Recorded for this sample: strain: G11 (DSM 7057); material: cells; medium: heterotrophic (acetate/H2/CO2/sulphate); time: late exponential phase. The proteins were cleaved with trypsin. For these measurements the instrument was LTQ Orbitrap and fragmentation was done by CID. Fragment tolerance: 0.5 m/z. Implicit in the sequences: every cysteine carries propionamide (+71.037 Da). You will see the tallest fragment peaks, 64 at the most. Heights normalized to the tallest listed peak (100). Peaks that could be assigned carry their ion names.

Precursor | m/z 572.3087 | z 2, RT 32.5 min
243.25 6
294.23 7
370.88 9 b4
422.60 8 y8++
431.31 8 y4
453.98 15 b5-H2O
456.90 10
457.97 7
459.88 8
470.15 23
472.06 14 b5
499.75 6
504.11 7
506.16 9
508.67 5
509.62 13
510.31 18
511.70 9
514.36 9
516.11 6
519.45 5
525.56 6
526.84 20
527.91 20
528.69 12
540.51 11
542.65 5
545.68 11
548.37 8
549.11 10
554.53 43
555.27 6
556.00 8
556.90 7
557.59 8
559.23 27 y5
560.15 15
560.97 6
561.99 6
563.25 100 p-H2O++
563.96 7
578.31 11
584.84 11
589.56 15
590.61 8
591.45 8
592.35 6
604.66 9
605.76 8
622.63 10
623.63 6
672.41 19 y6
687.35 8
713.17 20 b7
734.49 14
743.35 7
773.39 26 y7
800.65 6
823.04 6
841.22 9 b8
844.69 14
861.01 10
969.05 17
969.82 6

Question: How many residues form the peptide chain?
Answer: Residues: 11.

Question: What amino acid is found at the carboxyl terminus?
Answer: Arginine, i.e. R.

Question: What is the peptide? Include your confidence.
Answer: ADIATLQQGAR
Reliability: 0.99

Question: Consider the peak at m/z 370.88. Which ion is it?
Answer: The ion observed at m/z 370.88 is b4. It represents the first 4 residues (ADIA), charge 1+.

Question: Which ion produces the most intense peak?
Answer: m/z 563.25 is labelled p-H2O++, which refers to the whole peptide after loss of water.